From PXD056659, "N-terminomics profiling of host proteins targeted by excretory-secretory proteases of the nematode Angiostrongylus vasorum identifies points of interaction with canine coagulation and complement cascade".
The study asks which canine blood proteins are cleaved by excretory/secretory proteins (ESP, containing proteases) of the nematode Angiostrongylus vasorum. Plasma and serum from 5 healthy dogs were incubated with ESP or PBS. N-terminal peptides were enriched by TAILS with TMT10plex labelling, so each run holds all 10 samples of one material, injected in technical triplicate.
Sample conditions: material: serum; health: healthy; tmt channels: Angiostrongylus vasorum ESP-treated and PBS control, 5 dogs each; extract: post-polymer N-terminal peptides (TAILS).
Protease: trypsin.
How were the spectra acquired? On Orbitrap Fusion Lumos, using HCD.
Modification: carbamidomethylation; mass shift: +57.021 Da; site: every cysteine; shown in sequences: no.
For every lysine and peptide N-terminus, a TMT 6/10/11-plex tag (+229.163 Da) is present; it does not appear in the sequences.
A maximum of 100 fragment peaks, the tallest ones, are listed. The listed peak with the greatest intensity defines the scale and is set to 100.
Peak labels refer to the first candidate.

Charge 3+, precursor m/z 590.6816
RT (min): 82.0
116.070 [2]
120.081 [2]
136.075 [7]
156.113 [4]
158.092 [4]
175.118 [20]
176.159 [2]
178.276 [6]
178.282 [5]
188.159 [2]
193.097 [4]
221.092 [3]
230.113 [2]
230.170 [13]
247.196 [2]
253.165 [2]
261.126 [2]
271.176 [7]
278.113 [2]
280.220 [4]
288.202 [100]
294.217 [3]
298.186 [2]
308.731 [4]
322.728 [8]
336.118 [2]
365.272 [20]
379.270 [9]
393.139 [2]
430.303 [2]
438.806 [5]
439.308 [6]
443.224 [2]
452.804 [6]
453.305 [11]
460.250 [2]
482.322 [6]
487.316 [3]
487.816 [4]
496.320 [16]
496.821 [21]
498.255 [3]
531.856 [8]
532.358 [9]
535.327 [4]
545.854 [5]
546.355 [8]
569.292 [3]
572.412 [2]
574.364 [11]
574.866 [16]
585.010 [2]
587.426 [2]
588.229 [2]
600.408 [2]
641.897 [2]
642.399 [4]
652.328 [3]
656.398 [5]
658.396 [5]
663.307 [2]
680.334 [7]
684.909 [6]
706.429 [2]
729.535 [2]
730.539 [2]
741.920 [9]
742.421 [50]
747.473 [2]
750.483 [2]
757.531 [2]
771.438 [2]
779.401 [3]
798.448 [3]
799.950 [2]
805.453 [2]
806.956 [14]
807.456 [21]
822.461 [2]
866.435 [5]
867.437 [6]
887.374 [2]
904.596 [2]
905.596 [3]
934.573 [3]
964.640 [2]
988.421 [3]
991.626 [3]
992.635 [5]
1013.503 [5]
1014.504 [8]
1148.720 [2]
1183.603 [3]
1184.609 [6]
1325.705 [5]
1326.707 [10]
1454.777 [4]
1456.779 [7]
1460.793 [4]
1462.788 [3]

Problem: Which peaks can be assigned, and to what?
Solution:
| m/z | ion |
|---|---|
| 120.081 | immonium F |
| 136.075 | immonium Y |
| 158.092 | y1-NH3 |
| 175.118 | y1 |
| 193.097 | internal-GY-CO |
| 221.092 | internal-GY |
| 230.170 | tag ion |
| 271.176 | y2-NH3 |
| 278.113 | internal-GYG |
| 288.202 | y2 |
| 294.217 | b1²⁺ |
| 322.728 | b2²⁺ |
| 336.118 | internal-YGD |
| 379.270 | b3²⁺ |
| 393.139 | internal-GYGD |
| 443.224 | y4-NH3 |
| 452.804 | b4²⁺ |
| 460.250 | y4 |
| 487.316 | b5-H2O²⁺ |
| 496.320 | b5²⁺ |
| 498.255 | y9-H2O²⁺ |
| 545.854 | b6²⁺ |
| 574.364 | b7²⁺ |
| 574.866 | b7²⁺ isotope |
| 585.010 | precursor-NH3³⁺ |
| 587.426 | b1 |
| 663.307 | y6-NH3 |
| 680.334 | y6 |
| 729.535 | a3 |
| 741.920 | b10²⁺ |
| 757.531 | b3 |
| 779.401 | y7 |
| 866.435 | y8 |
| 904.596 | b4 |
| 991.626 | b5 |
| 1013.503 | y9 |
| 1183.603 | y11 |

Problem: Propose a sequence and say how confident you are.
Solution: KGIFSVGYGDLR
Confidence: firm, 99%

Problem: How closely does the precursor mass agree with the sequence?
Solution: The theoretical m/z is 590.6820, which gives an error of -0.7 ppm.